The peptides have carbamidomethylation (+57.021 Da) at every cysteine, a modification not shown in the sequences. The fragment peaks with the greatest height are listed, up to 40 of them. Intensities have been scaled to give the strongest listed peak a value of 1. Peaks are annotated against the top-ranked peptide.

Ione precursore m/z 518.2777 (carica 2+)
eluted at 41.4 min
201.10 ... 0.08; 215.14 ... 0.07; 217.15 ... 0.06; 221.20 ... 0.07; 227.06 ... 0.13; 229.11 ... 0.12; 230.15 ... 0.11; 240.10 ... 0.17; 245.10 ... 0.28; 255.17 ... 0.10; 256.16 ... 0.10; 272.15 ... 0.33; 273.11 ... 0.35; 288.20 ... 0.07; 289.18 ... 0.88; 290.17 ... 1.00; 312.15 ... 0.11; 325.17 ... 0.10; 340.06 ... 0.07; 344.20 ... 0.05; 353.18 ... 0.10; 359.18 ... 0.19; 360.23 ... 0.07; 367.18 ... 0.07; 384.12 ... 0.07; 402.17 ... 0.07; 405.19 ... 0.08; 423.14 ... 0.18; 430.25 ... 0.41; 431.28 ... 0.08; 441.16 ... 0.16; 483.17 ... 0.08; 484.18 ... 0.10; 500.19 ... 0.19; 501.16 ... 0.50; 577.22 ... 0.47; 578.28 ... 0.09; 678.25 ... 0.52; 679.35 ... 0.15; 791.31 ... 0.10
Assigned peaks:
288.20,y2 +LR
359.18,y3 +A
430.25,y4 +A
577.22,y5 +F
289.18,y5^2
678.25,y6 +T
791.31,y7 +I
245.10,b2 +ED
227.06,b2-18
340.06,b3-18
441.16,b4-18
217.15,a2
431.28,y4 M+1
578.28,y5 M+1
679.35,y6 M+1
Rank 1: EDITFAALR, 0.99
Monoisotopic mass: 1034.5397 Da; Intensity explained: 46%; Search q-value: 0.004; Precursor neutral mass: 1034.541 Da

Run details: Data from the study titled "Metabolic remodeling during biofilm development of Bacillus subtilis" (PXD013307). This sample is of Bacillus subtilis subsp. subtilis NCIB 3610 = ATCC 6051 = DSM 10 origin. Experimental condition: strain: NCIB 3610; material: pellicle biofilm cells; time: 32 h. Digestion enzyme: trypsin. Fragment ions were generated by HCD. MS2 resolution: low (0.5 m/z tolerance).